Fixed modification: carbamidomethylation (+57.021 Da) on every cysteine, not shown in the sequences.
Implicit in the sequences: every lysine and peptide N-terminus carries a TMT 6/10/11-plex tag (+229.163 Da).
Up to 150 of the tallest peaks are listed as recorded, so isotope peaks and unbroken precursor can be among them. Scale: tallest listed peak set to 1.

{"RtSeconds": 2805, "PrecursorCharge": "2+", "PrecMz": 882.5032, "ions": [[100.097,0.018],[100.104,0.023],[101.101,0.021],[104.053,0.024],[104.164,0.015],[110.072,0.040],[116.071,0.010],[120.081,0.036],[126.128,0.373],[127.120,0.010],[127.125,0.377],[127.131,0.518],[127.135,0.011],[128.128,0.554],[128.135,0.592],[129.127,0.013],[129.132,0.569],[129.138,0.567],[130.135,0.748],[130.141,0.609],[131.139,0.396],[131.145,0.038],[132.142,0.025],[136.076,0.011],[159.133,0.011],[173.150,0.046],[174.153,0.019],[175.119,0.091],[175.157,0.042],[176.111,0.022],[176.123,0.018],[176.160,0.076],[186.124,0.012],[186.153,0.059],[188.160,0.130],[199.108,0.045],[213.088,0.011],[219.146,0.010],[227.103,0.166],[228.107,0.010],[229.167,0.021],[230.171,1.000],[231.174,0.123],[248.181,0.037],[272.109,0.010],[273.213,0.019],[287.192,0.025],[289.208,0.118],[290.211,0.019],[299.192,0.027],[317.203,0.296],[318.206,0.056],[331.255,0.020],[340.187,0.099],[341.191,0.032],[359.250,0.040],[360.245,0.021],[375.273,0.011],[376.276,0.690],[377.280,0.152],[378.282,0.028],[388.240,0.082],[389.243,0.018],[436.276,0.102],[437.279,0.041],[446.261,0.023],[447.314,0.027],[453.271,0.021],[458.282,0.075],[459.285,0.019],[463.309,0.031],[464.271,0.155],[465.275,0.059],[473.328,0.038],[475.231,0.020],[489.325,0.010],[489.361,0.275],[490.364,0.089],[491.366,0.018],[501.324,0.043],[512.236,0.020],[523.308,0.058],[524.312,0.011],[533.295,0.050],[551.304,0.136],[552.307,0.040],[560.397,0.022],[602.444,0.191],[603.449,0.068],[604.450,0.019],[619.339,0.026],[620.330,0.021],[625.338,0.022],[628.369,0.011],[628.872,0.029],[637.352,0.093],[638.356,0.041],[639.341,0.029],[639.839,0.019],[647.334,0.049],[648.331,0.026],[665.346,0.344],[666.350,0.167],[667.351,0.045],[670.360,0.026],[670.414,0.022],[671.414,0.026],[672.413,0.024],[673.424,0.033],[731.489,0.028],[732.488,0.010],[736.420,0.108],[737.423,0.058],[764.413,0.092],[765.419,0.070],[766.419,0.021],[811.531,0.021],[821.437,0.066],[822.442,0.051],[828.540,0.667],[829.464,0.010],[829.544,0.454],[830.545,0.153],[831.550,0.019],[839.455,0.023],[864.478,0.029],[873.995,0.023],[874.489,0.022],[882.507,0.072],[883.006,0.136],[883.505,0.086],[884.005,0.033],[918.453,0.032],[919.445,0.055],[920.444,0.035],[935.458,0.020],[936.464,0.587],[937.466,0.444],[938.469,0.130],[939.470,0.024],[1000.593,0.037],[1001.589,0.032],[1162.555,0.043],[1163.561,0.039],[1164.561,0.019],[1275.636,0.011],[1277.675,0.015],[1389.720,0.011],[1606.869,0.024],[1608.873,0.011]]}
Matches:
#1 SFSNVGDPEIIK (confidence 0.99)
Mods: only the fixed ones
Molecular formula: C74[13C]8H132N16[15N]2O24
Error: +2.7 ppm
Cleavages seen: 11 of 11
Source protein: Nardilysin (Nrdc, Q8BHG1)
Location: 91-102
Species: Mus musculus
Ions assigned: 120.081 [immonium F]; 126.128 [reporter]; 127.120 [reporter]; 127.125 [reporter]; 127.131 [reporter]; 127.135 [reporter]; 128.128 [reporter]; 128.135 [reporter]; 129.127 [reporter]; 129.132 [reporter]; 129.138 [reporter]; 130.135 [reporter]; 130.141 [reporter]; 131.139 [reporter]; 131.145 [reporter]; 132.142 [reporter iso1]; 199.108 [int PE-CO]; 213.088 [int DP]; 227.103 [int PE]; 228.107 [int PE iso1]; 230.171 [intact tag]; 231.174 [intact tag iso1]; 289.208 [a1]; 290.211 [a1 iso1]; 317.203 [b1]; 318.206 [b1 iso1]; 340.187 [int PEI]; 341.191 [int PEI iso1]; 359.250 [y1-NH3]; 376.276 [y1]; 377.280 [y1 iso1]; 378.282 [y1 iso2]; 436.276 [a2]; 437.279 [a2 iso1]; 446.261 [b2-H2O]; 453.271 [int PEII]; 464.271 [b2]; 465.275 [b2 iso1]; 489.361 [y2]; 490.364 [y2 iso1]; 491.366 [y2 iso2]; 523.308 [a3]; 524.312 [a3 iso1]; 533.295 [b3-H2O]; 551.304 [b3]; 552.307 [b3 iso1]; 602.444 [y3]; 603.449 [y3 iso1]; 604.450 [y3 iso2]; 637.352 [a4]; 638.356 [a4 iso1]; 647.334 [b4-H2O]; 665.346 [b4]; 666.350 [b4 iso1]; 667.351 [b4 iso2]; 731.489 [y4]; 732.488 [y4 iso1]; 736.420 [a5]; 737.423 [a5 iso1]; 764.413 [b5]; 765.419 [b5 iso1]; 766.419 [b5 iso2]; 821.437 [b6]; 822.442 [b6 iso1]; 828.540 [y5]; 829.544 [y5 iso1]; 830.545 [y5 iso2]; 831.550 [y5 iso3]; 873.995 [precursor-NH3++]; 874.489 [precursor-NH3++ iso1]; 882.507 [precursor++]; 883.006 [precursor++ iso1]; 883.505 [precursor++ iso2]; 884.005 [precursor++ iso3]; 918.453 [b7-H2O]; 919.445 [b7-NH3]; 920.444 [b7-NH3 iso1]; 936.464 [b7]; 937.466 [b7 iso1]; 938.469 [b7 iso2]; 939.470 [b7 iso3]; 1000.593 [y7]; 1001.589 [y7 iso1]; 1162.555 [b9]; 1163.561 [b9 iso1]; 1164.561 [b9 iso2]; 1275.636 [b10]

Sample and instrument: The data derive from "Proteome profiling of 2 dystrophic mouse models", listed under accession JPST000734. Organism of origin: Mus musculus. The sample: strain: C57BL/6 background; material: tibialis anterior muscle; health: mixed: healthy and Duchenne muscular dystrophy models; time: 80 weeks of age; multiplexed genotypes: wild type, mdx, mdx52 (3 mice each); fraction: IEF fraction 41. The digest was prepared with trypsin. The fragmentation method was HCD, and the measurements were made on Q Exactive.